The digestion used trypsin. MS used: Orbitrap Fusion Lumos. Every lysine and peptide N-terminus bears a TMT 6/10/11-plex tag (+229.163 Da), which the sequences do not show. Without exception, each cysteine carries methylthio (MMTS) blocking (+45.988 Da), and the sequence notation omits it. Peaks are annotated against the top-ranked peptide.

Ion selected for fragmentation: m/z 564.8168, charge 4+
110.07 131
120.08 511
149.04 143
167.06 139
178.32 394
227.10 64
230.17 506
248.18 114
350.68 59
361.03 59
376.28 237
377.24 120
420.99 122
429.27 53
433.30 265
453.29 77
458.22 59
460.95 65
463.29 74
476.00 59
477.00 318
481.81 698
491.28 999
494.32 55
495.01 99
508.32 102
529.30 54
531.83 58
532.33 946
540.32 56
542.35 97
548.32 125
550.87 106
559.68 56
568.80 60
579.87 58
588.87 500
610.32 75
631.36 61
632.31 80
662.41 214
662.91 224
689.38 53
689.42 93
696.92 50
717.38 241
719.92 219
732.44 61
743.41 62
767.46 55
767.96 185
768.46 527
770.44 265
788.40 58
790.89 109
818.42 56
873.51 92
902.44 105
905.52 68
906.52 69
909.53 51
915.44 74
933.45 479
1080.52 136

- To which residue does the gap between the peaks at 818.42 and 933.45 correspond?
  The match is aspartate (D): gap 115.03, residue mass 115.03.

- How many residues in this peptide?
  14 residues in total.

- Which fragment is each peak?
  b2 491.28
y6^2 532.33
y5^2 481.81
F immonium 120.08
cleaved tag 230.17
y7^2 588.87
b6 933.45
y2 433.30
y10^2 770.44
b4 717.38
y1 376.28
y8^2 M+1 662.91
y9^2 719.92
y8^2 662.41
b7 1080.52
y3 548.32
b1 377.24
y4^2 453.29
b6-18 915.44
a2 463.29
int(PE) 227.10
int(TGKD) 631.36
y7-18^2 579.87
b5 818.42
a4 689.38

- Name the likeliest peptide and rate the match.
  FNPETDFLTGKDGK
Assignment confidence: confident, 99%